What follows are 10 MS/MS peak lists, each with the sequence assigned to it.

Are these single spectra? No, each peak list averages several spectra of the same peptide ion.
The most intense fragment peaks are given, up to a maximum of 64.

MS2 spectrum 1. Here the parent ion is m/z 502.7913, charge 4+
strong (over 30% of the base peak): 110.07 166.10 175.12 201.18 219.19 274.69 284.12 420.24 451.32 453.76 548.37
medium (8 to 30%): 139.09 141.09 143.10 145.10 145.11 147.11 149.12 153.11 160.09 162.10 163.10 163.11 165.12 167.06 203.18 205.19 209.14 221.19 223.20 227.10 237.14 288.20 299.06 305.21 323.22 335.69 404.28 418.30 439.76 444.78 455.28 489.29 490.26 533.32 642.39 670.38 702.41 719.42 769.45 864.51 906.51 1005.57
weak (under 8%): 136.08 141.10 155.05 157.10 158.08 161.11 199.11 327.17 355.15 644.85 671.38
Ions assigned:
110.07  imm H
451.32  y1
274.69  y2 2+
453.76  b5 2+
548.37  y2
420.24  b1
284.12  internal-PEG
769.45  b4
670.38  b3
305.21  intact tag
533.32  b2
335.69  b3 2+
906.51  b5
1005.57  b6
642.39  a3
671.38  b3 13C
327.17  internal-GATP
644.85  b9 2+
Possible peptides: {"[iTRAQ8plex]-DIHVHVPEGATPK[iTRAQ8plex]": "near certain, 99%"}
Modified residues: an iTRAQ 8-plex tag on the N-terminus and an iTRAQ 8-plex tag on K13; Share of listed intensity explained: 44%; Source protein: Lon protease (lon, P0A9M0); Residues: 663-675

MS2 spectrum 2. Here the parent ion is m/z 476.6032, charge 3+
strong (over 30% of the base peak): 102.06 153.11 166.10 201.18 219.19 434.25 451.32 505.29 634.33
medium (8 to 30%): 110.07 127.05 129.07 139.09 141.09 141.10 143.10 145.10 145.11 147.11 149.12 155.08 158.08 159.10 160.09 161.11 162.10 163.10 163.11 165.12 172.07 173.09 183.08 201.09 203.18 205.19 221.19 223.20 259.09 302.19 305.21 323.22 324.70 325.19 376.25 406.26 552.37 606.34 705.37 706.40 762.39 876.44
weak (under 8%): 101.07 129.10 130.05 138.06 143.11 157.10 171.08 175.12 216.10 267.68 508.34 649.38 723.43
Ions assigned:
434.25  b1
634.33  b3
505.29  b2
451.32  y1
102.06  imm E
305.21  intact tag
552.37  y2
762.39  b5
606.34  a3
705.37  b4
706.40  y4-NH3
325.19  y3-NH3 2+
324.70  y3-H2O 2+
406.26  a1
876.44  b6
723.43  y4
267.68  y2-H2O 2+
649.38  y3-NH3
Possible peptides: {"[iTRAQ8plex]-EAEAGNTK[iTRAQ8plex]": "near certain, 99%"}
Modified residues: an iTRAQ 8-plex tag on the N-terminus and an iTRAQ 8-plex tag on K8; Share of listed intensity explained: 44%; Source protein: Adenylate kinase (adk, P69441); Residues: 185-192

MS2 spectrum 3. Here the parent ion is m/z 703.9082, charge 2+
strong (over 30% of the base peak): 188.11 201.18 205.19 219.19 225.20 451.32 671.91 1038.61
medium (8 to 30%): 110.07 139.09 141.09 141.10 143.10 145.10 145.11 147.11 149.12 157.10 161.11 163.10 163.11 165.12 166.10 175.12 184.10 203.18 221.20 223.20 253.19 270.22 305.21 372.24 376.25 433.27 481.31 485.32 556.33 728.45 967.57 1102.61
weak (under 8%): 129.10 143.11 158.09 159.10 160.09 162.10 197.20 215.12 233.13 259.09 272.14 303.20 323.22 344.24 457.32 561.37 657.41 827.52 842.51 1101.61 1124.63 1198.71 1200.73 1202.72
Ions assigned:
671.91  parent-CH4SO 2+
376.25  b1
175.12  y1
305.21  intact tag
967.57  y10-CH4SO
728.45  y7
433.27  b2
827.52  y8
272.14  y2-NH3
657.41  y6
158.09  y1-NH3
842.51  b7-CH4SO
Possible peptides: {"[iTRAQ8plex]-AGM[Oxidation]VAGVIVNR": "very likely, 90%"}
Modified residues: an iTRAQ 8-plex tag on the N-terminus and oxidation on M3; Share of listed intensity explained: 17%; Source protein: Uridine phosphorylase (udp, P12758); Residues: 213-223

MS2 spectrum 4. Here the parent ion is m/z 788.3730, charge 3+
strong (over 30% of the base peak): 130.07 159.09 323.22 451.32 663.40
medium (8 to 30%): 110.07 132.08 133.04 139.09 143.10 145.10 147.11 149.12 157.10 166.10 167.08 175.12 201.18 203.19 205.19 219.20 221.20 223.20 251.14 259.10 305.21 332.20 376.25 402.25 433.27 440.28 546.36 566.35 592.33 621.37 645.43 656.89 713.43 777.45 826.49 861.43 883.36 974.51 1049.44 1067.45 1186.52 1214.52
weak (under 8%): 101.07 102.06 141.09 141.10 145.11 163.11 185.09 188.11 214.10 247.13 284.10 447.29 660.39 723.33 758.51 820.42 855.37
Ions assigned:
159.09  imm W
663.40  y3
451.32  y1
883.36  b5
305.21  intact tag
1214.52  b8
332.20  y3 2+
1049.44  b7-H2O
777.45  y4
566.35  y2
133.04  imm C(cam)
1186.52  a8
1067.45  b7
855.37  a5
723.33  b4
Possible peptides: {"[iTRAQ8plex]-C[Pyro-carbamidomethyl]STSC[Carbamidomethyl]PSFWWNPDK[iTRAQ8plex]": "near certain, 99%"}
Modified residues: an iTRAQ 8-plex tag on the N-terminus, cyclised carbamidomethylation on C1, carbamidomethylation on C5 and an iTRAQ 8-plex tag on K14; Share of listed intensity explained: 35%; Source protein: Succinate dehydrogenase iron-sulfur subunit (sdhB, P07014); Residues: 155-168

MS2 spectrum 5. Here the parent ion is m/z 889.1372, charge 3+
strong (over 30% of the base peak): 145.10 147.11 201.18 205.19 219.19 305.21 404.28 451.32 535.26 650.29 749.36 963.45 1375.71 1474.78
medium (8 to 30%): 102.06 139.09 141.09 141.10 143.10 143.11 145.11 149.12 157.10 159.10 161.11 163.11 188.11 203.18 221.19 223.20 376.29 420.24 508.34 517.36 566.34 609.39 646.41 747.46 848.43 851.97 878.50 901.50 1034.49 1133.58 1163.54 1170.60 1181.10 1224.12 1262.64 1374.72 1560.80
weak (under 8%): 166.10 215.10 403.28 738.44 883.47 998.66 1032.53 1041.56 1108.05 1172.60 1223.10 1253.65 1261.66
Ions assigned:
451.32  y1
650.29  b3
305.21  intact tag
963.45  b6
535.26  b2
749.36  b4
420.24  b1
1163.54  b8
848.43  b5
566.34  y2
1034.49  b7
102.06  imm E
851.97  y9 2+
998.66  y3
1108.05  b14 2+
883.47  parent-NH3 3+
Possible peptides: {"[iTRAQ8plex]-DDDVVDAEFEEVK[iTRAQ8plex]DK[iTRAQ8plex]": "near certain, 99%"}
Modified residues: an iTRAQ 8-plex tag on the N-terminus, an iTRAQ 8-plex tag on K13 and an iTRAQ 8-plex tag on K15; Share of listed intensity explained: 27%; Source protein: Chaperone protein DnaK (dnaK, P0A6Y8); Residues: 623-637

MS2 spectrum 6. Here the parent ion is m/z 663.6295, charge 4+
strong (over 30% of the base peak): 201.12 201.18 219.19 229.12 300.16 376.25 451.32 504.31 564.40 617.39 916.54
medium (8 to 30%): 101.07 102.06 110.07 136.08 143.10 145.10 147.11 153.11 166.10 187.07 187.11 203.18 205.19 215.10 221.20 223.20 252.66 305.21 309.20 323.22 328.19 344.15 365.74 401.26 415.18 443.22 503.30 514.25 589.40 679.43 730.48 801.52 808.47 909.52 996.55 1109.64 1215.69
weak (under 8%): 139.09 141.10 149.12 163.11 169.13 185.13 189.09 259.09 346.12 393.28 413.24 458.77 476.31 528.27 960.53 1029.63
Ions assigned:
504.31  b2
617.39  b3
451.32  y1
916.54  b6
376.25  b1
300.16  internal-LAD
201.12  internal-LS
229.12  internal-DL
564.40  y2
679.43  y3
344.15  internal-DLD
730.48  b4
415.18  internal-DLAD
996.55  y6
305.21  intact tag
102.06  imm E
101.07  imm Q
1109.64  y7
909.52  y5
589.40  a3
808.47  y4
801.52  b5
328.19  internal-LDV
187.07  internal-AD
1215.69  b9
215.10  internal-DV
443.22  internal-DLDV
187.11  internal-DV-CO
476.31  a2
185.13  internal-LA
346.12  internal-TED
1029.63  b7
413.24  internal-LLAD
189.09  internal-ST
Possible peptides: {"[iTRAQ8plex]-AQLLADLADLDVLSTEDLK[iTRAQ8plex]": "near certain, 99%"}
Modified residues: an iTRAQ 8-plex tag on the N-terminus and an iTRAQ 8-plex tag on K19; Share of listed intensity explained: 70%; Source protein: Acetyl-coenzyme A carboxylase carboxyl transferase subunit alpha (accA, P0ABD5); Residues: 288-306

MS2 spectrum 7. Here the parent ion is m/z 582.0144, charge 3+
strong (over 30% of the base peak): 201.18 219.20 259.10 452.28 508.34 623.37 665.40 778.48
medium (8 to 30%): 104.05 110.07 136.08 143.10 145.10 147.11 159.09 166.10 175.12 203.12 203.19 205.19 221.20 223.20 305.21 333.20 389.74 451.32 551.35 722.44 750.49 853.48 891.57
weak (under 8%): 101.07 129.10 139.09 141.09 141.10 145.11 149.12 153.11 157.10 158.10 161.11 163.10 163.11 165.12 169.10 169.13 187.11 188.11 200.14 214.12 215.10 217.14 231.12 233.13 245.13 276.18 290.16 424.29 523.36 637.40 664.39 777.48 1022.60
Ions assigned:
665.40  b3
778.48  b4
508.34  y2
623.37  y3
452.28  b1
104.05  imm M
451.32  y1
891.57  b5
551.35  b2
305.21  intact tag
722.44  y4
203.12  internal-MV-CO
853.48  y5
750.49  a4
214.12  internal-VN
1022.60  b6
217.14  internal-LM-CO
424.29  a1
637.40  a3
523.36  a2
187.11  internal-VD-CO
245.13  internal-LM
231.12  internal-MV
215.10  internal-VD
Possible peptides: {"[iTRAQ8plex]-FVNILMVDGK[iTRAQ8plex]": "near certain, 99%"}
Modified residues: an iTRAQ 8-plex tag on the N-terminus and an iTRAQ 8-plex tag on K10; Share of listed intensity explained: 55%; Source protein: Small ribosomal subunit protein uS7 (rpsG, P02359); Residues: 26-35

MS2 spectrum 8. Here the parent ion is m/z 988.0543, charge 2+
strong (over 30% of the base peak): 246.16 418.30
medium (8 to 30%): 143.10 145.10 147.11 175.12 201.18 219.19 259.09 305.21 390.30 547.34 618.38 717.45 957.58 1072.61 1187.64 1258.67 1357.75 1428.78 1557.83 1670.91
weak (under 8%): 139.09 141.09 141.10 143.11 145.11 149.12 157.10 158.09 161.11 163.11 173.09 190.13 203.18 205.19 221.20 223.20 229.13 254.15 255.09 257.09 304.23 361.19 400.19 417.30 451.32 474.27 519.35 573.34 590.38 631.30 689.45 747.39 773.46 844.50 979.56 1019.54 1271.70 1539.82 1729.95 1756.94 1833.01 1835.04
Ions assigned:
246.16  y2
418.30  b1
547.34  b2
1557.83  y15
618.38  b3
1258.67  y12
957.58  y9
305.21  intact tag
175.12  y1
1072.61  y10
1428.78  y14
717.45  b4
1357.75  y13
390.30  a1
1187.64  y11
158.09  y1-NH3
361.19  y3
773.46  y7
844.50  y8
229.13  y2-NH3
1539.82  y15-H2O
474.27  y4
519.35  a2
590.38  a3
689.45  a4
1271.70  b10-H2O
573.34  y5
1729.95  b14
Possible peptides: {"[iTRAQ8plex]-IEAVADDLASLVLDAR": "near certain, 99%"}
Modified residues: an iTRAQ 8-plex tag on the N-terminus; Share of listed intensity explained: 67%; Source protein: Protein FdhE (fdhE, P13024); Residues: 273-288

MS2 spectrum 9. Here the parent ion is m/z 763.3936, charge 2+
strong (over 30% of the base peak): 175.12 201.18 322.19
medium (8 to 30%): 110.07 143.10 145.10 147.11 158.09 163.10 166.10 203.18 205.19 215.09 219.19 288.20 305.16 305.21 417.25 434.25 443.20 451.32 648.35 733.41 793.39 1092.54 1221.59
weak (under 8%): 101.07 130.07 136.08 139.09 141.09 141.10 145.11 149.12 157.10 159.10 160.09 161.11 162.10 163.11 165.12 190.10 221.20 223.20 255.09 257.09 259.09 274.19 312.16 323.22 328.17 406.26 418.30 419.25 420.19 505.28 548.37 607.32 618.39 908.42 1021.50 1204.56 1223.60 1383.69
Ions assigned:
175.12  y1
434.25  b1
793.39  y6
288.20  y2
158.09  y1-NH3
417.25  y3
1092.54  y9
305.21  intact tag
733.41  b4
908.42  y7
406.26  a1
1021.50  y8
618.39  b3
Possible peptides: {"[iTRAQ8plex]-EAIDFNDELR": "near certain, 99%"}
Modified residues: an iTRAQ 8-plex tag on the N-terminus; Share of listed intensity explained: 26%; Source protein: Lysine--tRNA ligase, heat inducible (lysU, P0A8N5); Residues: 11-20

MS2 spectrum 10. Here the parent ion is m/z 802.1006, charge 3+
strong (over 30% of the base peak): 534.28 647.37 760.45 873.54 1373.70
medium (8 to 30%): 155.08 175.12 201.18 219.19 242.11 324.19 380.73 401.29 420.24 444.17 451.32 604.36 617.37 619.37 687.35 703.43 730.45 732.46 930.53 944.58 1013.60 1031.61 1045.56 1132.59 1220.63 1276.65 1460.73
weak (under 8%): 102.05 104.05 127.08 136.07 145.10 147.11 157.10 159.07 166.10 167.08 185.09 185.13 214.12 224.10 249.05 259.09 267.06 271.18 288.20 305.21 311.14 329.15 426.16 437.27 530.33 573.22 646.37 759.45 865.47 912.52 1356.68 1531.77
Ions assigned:
647.37  b3
760.45  b4
534.28  b2
1373.70  y13
873.54  b5
420.24  b1
175.12  y1
930.53  y8
617.37  y5
1276.65  y12
944.58  b6
155.08  internal-PG
619.37  a3
730.45  y6
242.11  internal-SPG
687.35  y13 2+
1132.59  y10
1045.56  y9
444.17  internal-PGSSD
1031.61  b7
732.46  a4
401.29  y3
1013.60  b7-H2O
1460.73  y14
157.10  internal-SP-CO
127.08  internal-PG-CO
224.10  internal-SPG-H2O
288.20  y2
185.13  internal-LA
305.21  intact tag
159.07  internal-AS
530.33  y4
271.18  y2-NH3
185.09  internal-SP
1531.77  y15
329.15  internal-SPGS
102.05  imm E
912.52  y8-H2O
573.22  internal-PGSSDE
1356.68  y13-NH3
167.08  internal-SP-H2O
Possible peptides: {"[iTRAQ8plex]-DNLLLASPGSSDEALSEILR": "near certain, 99%"}
Modified residues: an iTRAQ 8-plex tag on the N-terminus; Share of listed intensity explained: 81%; Source protein: Glutathione/L-cysteine transport system ATP-binding/permease protein CydC (cydC, P23886); Residues: 432-451

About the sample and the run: The sample comes from Escherichia coli. Tandem mass spectra were obtained by HCD.